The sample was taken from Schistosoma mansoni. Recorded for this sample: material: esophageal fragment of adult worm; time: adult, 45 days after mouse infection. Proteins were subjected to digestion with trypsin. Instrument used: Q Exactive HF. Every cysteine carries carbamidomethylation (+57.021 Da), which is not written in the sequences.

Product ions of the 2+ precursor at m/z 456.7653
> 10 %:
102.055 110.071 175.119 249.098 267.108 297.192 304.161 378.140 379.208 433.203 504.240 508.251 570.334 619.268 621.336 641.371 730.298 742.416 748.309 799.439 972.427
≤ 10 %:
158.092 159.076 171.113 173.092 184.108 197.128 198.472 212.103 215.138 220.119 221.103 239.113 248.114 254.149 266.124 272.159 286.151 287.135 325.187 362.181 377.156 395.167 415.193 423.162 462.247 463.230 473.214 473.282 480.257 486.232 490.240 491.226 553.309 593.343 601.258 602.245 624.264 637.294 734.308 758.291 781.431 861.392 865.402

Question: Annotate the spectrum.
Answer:
mz,ion
158.092,y1-NH3
171.113,b2
175.119,y1
254.149,b3-H2O
272.159,b3
286.151,y2-NH3
325.187,b4-H2O
473.282,y4
553.309,y5-NH3
570.334,y5
641.371,y6
742.416,y7
781.431,y8-H2O
799.439,y8

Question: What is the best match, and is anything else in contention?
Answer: LGTAPAVQR
How sure: very strong, 99%
Lower-ranked matches: n/a
Likely co-fragmented peptide: IQHEIEDAEER, charge 3, m/z 456.88; its peaks: y2 304.161, b3 379.208, y3 433.203, y4 504.240, b4 508.251, y5 619.268, b5 621.336, y6 748.309, y7 861.392, b7 865.402